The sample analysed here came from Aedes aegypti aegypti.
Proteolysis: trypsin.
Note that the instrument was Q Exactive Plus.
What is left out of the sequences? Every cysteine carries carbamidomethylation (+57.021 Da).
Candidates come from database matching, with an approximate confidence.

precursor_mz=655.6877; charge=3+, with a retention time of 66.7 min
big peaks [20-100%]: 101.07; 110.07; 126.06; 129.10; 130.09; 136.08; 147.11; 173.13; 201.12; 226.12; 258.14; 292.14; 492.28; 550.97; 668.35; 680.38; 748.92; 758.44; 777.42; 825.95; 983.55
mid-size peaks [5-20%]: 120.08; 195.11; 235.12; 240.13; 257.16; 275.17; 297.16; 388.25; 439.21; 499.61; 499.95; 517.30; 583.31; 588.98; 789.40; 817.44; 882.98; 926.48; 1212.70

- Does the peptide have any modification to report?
  None.

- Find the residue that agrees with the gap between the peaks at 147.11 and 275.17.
  The residue matching the gap of 128.06 is glutamine (Q), residue mass 128.06.

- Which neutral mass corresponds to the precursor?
  1964.041 Da, found by subtracting 1.00728 from the m/z and multiplying the difference by 3.

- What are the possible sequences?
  {"LSNPGHFTKPQLQELQK": "almost certain, 99%"}

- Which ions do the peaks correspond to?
  101.07 immonium Q
110.07 immonium H
120.08 immonium F
129.10 y1-H2O
130.09 y1-NH3
147.11 y1
173.13 a2
201.12 b2
226.12 internal-PQ
257.16 y2-H2O
258.14 y2-NH3
275.17 y2
292.14 internal-PGH
297.16 b3-H2O
388.25 y3
439.21 internal-PGHF
492.28 y8²⁺
517.30 y4
550.97 y14³⁺
588.98 y15³⁺
668.35 internal-PGHFTK
680.38 y11²⁺
748.92 y12²⁺
758.44 y6
777.42 y13²⁺
789.40 b14²⁺
817.44 y14-NH3²⁺
825.95 y14²⁺
882.98 y15²⁺
926.48 y16²⁺
983.55 y8
1212.70 y10